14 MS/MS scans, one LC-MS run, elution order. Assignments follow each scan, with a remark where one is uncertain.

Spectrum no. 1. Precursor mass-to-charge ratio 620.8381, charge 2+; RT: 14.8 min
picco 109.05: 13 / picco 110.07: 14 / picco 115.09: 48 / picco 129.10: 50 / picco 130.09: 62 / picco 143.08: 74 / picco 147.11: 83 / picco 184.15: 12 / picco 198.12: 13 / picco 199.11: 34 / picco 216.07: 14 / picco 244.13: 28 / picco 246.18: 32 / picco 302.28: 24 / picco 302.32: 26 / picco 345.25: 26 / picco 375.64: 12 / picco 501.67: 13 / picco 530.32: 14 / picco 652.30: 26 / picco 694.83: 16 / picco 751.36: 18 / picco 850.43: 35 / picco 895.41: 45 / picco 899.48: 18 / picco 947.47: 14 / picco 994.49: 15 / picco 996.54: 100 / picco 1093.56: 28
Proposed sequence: AATPGERPDVVK at M+1
Conf.: 99%
Alternatives: n/a
Molecular formula: C53H90N16O18 | Theoretical neutral mass: 1238.6619 Da | Explained intensity: 74% | Cleavages seen: 6 of 11 | Residues whose order the peaks leave open: G5-D9
Matched peaks: 115.09 [a2] | 129.10 [y1-H2O] | 130.09 [y1-NH3] | 143.08 [b2] | 147.11 [y1] | 199.11 [internal TP] | 244.13 [b3] | 246.18 [y2] | 345.25 [y3] | 652.30 [internal PGERPD] | 895.41 [b9] | 899.48 [y8] | 994.49 [b10] | 996.54 [y9] | 1093.56 [b11]

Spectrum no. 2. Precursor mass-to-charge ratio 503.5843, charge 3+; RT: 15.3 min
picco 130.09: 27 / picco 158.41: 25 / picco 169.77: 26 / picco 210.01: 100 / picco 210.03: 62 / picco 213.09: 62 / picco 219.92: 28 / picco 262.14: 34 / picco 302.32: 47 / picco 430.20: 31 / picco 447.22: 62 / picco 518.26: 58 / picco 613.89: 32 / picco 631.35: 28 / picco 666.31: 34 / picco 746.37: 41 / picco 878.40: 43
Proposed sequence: EAVHGTAPDIAGQDK
Conf.: 90%
Alternatives: n/a
Molecular formula: C63H101N19O24 | Theoretical neutral mass: 1507.7267 Da | Explained intensity: 53% | Cleavages seen: 6 of 14 | Cleavage: one end was not made by the enzyme | Residues whose order the peaks leave open: E1-A7, G12-Q13, D14-K15
Matched peaks: 130.09 [y1-NH3] | 213.09 [internal PD] | 262.14 [y2] | 447.22 [y4] | 518.26 [y5] | 631.35 [y6] | 666.31 [b7] | 746.37 [y7] | 878.40 [b9]

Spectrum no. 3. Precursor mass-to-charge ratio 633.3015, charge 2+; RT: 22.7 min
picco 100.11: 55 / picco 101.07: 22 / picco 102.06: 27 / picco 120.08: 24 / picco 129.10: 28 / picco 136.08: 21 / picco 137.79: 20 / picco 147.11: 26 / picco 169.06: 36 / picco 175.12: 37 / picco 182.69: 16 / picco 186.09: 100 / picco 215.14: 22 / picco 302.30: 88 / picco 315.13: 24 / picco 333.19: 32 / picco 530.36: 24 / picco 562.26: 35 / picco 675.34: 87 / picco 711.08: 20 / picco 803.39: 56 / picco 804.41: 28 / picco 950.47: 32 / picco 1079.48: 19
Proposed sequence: ANEFQLNDSAR at M+1
Conf.: 99%
Alternatives: n/a
Molecular formula: C52H81N17O20 | Theoretical neutral mass: 1263.5844 Da | Explained intensity: 52% | Cleavages seen: 6 of 10 | Residues whose order the peaks leave open: A1-N2, F4-Q5, N7-D8, S9-A10
Matched peaks: 101.07 [immonium Q] | 102.06 [immonium E] | 120.08 [immonium F] | 169.06 [b2-NH3] | 175.12 [y1] | 186.09 [b2] | 315.13 [b3] | 333.19 [y3] | 562.26 [y5] | 675.34 [y6] | 950.47 [y8]

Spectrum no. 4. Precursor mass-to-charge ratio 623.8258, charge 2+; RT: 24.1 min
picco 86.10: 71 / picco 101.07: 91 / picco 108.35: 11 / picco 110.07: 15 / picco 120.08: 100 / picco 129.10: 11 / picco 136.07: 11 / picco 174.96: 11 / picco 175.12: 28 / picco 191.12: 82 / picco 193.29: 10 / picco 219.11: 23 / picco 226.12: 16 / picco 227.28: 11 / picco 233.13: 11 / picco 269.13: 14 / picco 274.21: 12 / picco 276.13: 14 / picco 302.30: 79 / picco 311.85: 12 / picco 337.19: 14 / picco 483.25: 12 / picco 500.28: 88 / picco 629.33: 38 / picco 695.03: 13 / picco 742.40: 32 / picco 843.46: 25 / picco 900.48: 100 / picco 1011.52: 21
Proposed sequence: AFQGTIEPVER
Conf.: 99%
Alternatives: n/a
Molecular formula: C55H87N15O18 | Theoretical neutral mass: 1245.6354 Da | Explained intensity: 74% | Cleavages seen: 7 of 10 | Cleavage: one end was not made by the enzyme | Residues whose order the peaks leave open: A1-F2, P8-E10
Matched peaks: 86.10 [immonium L/I] | 101.07 [immonium Q] | 120.08 [immonium F] | 175.12 [y1] | 191.12 [a2] | 219.11 [b2] | 276.13 [internal FQ] | 483.25 [y4-NH3] | 500.28 [y4] | 629.33 [y5] | 742.40 [y6] | 843.46 [y7] | 900.48 [y8] | 1011.52 [y9-NH3]

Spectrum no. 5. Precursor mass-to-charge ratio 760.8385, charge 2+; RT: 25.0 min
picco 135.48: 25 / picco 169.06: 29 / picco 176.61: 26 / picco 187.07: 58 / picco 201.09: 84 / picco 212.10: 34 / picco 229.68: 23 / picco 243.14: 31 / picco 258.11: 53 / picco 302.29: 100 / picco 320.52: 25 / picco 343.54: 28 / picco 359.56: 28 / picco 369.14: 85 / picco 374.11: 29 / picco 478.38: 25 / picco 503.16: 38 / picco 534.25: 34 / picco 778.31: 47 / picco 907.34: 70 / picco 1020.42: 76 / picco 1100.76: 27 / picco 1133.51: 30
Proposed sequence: EGAELLEEDEEEK at M+1
Conf.: 99%
Alternatives: n/a
Molecular formula: C62H98N14O30 | Theoretical neutral mass: 1518.6573 Da | Explained intensity: 63% | Cleavages seen: 7 of 12 | Residues whose order the peaks leave open: E1-G2, E8-D9, E10-K13
Matched peaks: 169.06 [b2-H2O] | 187.07 [b2] | 201.09 [internal AE] | 243.14 [internal EL] | 258.11 [b3] | 369.14 [b4-H2O] | 503.16 [internal EEDE] | 534.25 [y4] | 778.31 [y6] | 907.34 [y7] | 1020.42 [y8] | 1133.51 [y9]

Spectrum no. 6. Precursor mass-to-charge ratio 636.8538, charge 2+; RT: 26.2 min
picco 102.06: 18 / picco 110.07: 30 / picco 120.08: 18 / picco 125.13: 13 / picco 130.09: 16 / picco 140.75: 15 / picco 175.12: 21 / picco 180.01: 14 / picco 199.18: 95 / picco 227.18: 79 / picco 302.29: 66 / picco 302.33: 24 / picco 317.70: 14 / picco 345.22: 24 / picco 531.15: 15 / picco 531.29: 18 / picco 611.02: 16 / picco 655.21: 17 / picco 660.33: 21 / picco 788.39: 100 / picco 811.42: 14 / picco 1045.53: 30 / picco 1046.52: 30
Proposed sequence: LLASVQQEIDR at M+1
Conf.: 65%
Alternatives: LLEKEQAAVDR at M+1 (20%); anything else (15%)
Matched peaks, taking the likeliest candidate: 102.06 [immonium E] | 175.12 [y1] | 199.18 [a2] | 227.18 [b2] | 660.33 [y5] | 788.39 [y6] | 1045.53 [y9]

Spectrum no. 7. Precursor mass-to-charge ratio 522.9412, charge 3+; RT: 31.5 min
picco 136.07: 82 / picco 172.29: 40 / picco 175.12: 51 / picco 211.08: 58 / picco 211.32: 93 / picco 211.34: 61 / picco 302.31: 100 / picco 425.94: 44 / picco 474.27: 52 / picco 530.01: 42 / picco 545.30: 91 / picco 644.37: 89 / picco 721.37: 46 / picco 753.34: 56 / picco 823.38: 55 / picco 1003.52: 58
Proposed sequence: DRPYGYAVVAGIER at M+1
Conf.: 90%
Alternatives: n/a
Molecular formula: C70H108N20O21 | Theoretical neutral mass: 1564.7998 Da | Explained intensity: 41% | Cleavages seen: 5 of 13 | Residues whose order the peaks leave open: D1-A7, G11-E13
Matched peaks: 136.07 [immonium Y] | 175.12 [y1] | 474.27 [y4] | 545.30 [y5] | 644.37 [y6] | 823.38 [b7]

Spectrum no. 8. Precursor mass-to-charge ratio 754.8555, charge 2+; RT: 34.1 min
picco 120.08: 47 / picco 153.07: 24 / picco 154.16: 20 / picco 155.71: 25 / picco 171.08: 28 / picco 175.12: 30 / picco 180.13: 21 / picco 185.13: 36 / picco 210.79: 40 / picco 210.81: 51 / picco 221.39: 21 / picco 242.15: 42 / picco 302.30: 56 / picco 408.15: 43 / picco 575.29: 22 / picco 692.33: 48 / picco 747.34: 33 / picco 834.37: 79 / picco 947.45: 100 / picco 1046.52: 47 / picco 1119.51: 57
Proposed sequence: ESGSTVLSGDDVWR at M+1
Conf.: 90%
Alternatives: n/a
Molecular formula: C63H98N18O25 | Theoretical neutral mass: 1506.6951 Da | Explained intensity: 36% | Cleavages seen: 6 of 13 | From protein: Alanine--tRNA ligase (ALA1, A0A9P6XEP8) | Taxon: Rhizopus oryzae | Residues whose order the peaks leave open: E1-T5, G9-D10, D11-W13
Matched peaks: 175.12 [y1] | 575.29 [y4] | 747.34 [y6] | 834.37 [y7] | 947.45 [y8] | 1046.52 [y9]

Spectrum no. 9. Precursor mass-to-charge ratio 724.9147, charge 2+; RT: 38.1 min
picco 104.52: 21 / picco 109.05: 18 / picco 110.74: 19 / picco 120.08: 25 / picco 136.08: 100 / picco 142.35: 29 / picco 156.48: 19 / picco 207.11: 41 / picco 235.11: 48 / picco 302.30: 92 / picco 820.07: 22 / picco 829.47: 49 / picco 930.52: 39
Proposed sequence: YALGITPLNTGSIK at M+1
Conf.: 30%
Alternatives: YALGITPINTGSIK at M+1 (30%); anything else (40%)
Matched peaks, taking the likeliest candidate: 136.08 [immonium Y] | 207.11 [a2] | 235.11 [b2] | 829.47 [b8] | 930.52 [y9]

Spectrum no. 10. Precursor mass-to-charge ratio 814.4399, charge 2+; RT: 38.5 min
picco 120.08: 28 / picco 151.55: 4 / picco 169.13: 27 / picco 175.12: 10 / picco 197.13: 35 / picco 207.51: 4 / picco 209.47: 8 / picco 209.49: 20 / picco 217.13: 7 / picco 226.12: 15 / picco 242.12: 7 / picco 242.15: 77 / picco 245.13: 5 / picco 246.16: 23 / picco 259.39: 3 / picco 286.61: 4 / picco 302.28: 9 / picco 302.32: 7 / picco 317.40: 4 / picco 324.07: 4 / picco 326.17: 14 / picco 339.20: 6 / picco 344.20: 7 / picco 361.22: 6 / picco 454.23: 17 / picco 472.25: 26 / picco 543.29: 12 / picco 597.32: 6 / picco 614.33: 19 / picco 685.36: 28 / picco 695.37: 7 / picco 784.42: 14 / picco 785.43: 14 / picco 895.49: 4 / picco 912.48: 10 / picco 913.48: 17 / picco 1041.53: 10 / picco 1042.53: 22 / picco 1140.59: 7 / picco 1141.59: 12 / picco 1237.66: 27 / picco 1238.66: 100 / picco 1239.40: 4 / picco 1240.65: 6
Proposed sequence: GALFPVEQVAAAPEAR at M+2
Conf.: 99%
Alternatives: n/a
Molecular formula: C73H116N20O22 | Theoretical neutral mass: 1624.8573 Da | Explained intensity: 82% | Cleavages seen: 12 of 15 | Residues whose order the peaks leave open: G1-L3, P13-E14
Matched peaks: 120.08 [immonium F] | 169.13 [internal PV-CO] | 175.12 [y1] | 197.13 [internal PV] | 217.13 [internal FP-CO] | 242.15 [b3] | 245.13 [internal FP] | 246.16 [y2] | 326.17 [internal PVE] | 344.20 [internal FPV] | 454.23 [internal PVEQ] | 472.25 [y4] | 543.29 [y5] | 614.33 [y6] | 685.36 [y7] | 784.42 [y8] | 785.43 [y8 iso1] | 912.48 [y9] | 913.48 [y9 iso1] | 1041.53 [y10] | 1042.53 [y10 iso1] | 1140.59 [y11] | 1141.59 [y11 iso1] | 1237.66 [y12] | 1238.66 [y12 iso1]

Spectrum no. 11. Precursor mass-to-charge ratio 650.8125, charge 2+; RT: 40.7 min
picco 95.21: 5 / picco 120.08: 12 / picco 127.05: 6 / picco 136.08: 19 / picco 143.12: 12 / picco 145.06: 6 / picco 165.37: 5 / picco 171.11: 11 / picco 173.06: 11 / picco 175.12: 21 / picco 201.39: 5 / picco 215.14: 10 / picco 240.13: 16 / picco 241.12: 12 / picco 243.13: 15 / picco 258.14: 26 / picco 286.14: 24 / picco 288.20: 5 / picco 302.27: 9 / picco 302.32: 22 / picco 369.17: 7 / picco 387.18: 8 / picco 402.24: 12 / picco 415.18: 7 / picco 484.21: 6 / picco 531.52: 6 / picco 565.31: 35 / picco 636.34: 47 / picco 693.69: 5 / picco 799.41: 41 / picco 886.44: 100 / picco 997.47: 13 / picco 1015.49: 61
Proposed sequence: N(+0.98)GLESYAYNLR
Conf.: 98%
Alternatives: n/a
Molecular formula: C57H85N15O20 | Theoretical neutral mass: 1299.6095 Da | Explained intensity: 82% | Cleavages seen: 9 of 10 | Residues whose order the peaks leave open: N1-G2
Matched peaks: 136.08 [immonium Y] | 143.12 [internal GL-CO] | 145.06 [a2] | 171.11 [internal GL] | 173.06 [b2] | 175.12 [y1] | 215.14 [internal LE-CO] | 243.13 [internal LE] | 258.14 [a3] | 286.14 [b3] | 288.20 [y2] | 387.18 [a4] | 402.24 [y3] | 415.18 [b4] | 484.21 [b5-H2O] | 565.31 [y4] | 636.34 [y5] | 799.41 [y6] | 886.44 [y7] | 997.47 [y8-H2O] | 1015.49 [y8]

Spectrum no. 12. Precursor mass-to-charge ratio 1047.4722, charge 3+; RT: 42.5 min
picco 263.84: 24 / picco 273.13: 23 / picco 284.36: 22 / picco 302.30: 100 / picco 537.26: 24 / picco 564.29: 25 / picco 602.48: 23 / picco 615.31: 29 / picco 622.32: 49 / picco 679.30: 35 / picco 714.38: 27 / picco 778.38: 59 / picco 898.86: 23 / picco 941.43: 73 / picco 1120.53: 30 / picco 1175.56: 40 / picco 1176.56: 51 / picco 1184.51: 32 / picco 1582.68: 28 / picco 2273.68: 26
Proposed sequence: LLEEHPDNINWGYDASTNEYVDM(+15.99)IER at M+1
Conf.: 90%
Alternatives: n/a
Molecular formula: C136H199N35O49S | Theoretical neutral mass: 3138.3877 Da | Explained intensity: 49% | Cleavages seen: 7 of 25 | Residues whose order the peaks leave open: L1-H5, P6-N10, W11-T17, N18-E19, M23-R26
Matched peaks: 564.29 [y4] | 622.32 [b5] | 679.30 [y5] | 778.38 [y6] | 941.43 [y7] | 1175.56 [b10] | 1176.56 [b10 iso1] | 1184.51 [y9]

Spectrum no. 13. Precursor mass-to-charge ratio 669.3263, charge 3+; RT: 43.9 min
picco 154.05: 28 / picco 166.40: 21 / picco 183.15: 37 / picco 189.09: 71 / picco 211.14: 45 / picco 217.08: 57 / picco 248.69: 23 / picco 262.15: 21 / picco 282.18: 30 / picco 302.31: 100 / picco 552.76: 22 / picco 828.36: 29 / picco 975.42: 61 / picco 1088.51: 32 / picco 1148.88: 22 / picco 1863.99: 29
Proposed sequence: SESGLPLAYLFHDNAESR
Conf.: 90%
Alternatives: n/a
Molecular formula: C88H132N24O30 | Theoretical neutral mass: 2004.9541 Da | Explained intensity: 61% | Cleavages seen: 5 of 17 | Cleavage: one end was not made by the enzyme | Residues whose order the peaks leave open: S1-E2, S3-Y9, H12-E16, S17-R18
Matched peaks: 183.15 [internal LP-CO] | 189.09 [a2] | 211.14 [internal LP] | 217.08 [b2] | 262.15 [y2] | 282.18 [internal PLA] | 828.36 [y7] | 975.42 [y8] | 1088.51 [y9]

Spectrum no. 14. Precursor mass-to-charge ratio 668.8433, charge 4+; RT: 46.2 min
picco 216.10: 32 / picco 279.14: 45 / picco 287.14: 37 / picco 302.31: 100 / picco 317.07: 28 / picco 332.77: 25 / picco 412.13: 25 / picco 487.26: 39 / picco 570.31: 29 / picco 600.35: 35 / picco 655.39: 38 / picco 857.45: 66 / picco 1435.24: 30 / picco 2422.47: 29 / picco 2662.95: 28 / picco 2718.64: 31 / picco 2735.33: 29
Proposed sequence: ALNTAVIGASTDSEFSHLAWINTPR at M+1
Conf.: 60%
Alternatives: anything else (40%)
Matched peaks: 216.10 [internal GAS] | 287.14 [internal NTA] | 487.26 [y4] | 570.31 [b6] | 600.35 [y5] | 857.45 [y7]

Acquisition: The study covers Hordeum vulgare and Rhizopus arrhizus. Recorded for this sample: treatment: solid-state fermentation with Rhizopus oryzae; material: brewer's spent grain. Enzyme: trypsin. Note that the data were acquired on Q Exactive HF with HCD fragmentation.